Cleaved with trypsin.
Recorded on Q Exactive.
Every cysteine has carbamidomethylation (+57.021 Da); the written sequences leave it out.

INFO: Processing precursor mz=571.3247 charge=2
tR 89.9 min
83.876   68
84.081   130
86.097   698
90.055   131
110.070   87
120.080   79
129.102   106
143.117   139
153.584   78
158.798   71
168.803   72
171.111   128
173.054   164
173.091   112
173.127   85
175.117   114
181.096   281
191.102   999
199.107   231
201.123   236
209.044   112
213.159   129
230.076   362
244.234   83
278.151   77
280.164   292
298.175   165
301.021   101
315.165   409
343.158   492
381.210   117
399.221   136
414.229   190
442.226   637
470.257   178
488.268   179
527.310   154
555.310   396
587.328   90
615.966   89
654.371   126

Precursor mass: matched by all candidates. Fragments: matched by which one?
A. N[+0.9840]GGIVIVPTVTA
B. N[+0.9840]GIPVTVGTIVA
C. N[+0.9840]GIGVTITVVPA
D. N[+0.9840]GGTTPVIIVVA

A

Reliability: confident
Fragment ions: {"imm(L/I)": 86.097, "y1": 90.055, "internal-GI-CO": 143.117, "internal-GI": 171.111, "b2": 173.054, "y2-H2O": 173.091, "internal-TV-CO": 173.127, "internal-PT-H2O": 181.096, "y2": 191.102, "internal-PT": 199.107, "internal-TV": 201.123, "internal-IV": 213.159, "b3": 230.076, "internal-VPT-H2O": 280.164, "internal-VPT": 298.175, "a4": 315.165, "b4": 343.158, "internal-PTVT": 399.221, "a5": 414.229, "b5": 442.226, "y5-H2O": 470.257, "y5": 488.268, "b6": 555.310, "b7": 654.371}